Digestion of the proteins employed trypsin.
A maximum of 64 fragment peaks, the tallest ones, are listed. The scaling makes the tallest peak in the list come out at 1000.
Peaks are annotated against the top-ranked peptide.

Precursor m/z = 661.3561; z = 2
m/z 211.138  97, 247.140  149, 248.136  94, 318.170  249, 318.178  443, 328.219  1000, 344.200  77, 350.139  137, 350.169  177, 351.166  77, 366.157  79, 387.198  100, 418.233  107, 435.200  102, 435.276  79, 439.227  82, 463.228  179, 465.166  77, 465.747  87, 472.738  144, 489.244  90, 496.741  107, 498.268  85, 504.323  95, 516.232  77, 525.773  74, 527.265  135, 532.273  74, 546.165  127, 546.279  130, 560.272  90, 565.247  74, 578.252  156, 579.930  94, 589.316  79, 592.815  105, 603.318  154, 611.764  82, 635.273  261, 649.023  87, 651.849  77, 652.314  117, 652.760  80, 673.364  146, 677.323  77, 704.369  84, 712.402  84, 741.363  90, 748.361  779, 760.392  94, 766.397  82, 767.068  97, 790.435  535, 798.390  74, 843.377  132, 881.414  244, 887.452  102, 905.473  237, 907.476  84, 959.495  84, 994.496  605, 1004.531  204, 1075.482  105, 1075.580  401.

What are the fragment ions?
247.140 -> b2 | 318.178 -> b3 | 328.219 -> y3 | 463.228 -> internal-PHDI | 532.273 -> b5 | 546.279 -> b10^2 | 673.364 -> internal-PHDIPI | 766.397 -> b7 | 790.435 -> y7 | 881.414 -> b8 | 887.452 -> y8-H2O | 905.473 -> y8 | 994.496 -> b9 | 1004.531 -> y9 | 1075.580 -> y10

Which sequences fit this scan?
FVAVDPHDIPIV
Conf.: 99%

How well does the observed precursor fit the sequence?
The calculated m/z is 661.3612, so the error is -7.7 ppm.

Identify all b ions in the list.
b2, b3, b5, b7, b8, b9 and b10.

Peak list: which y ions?
y3, y7, y8, y9 and y10.

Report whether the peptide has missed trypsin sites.
There are none.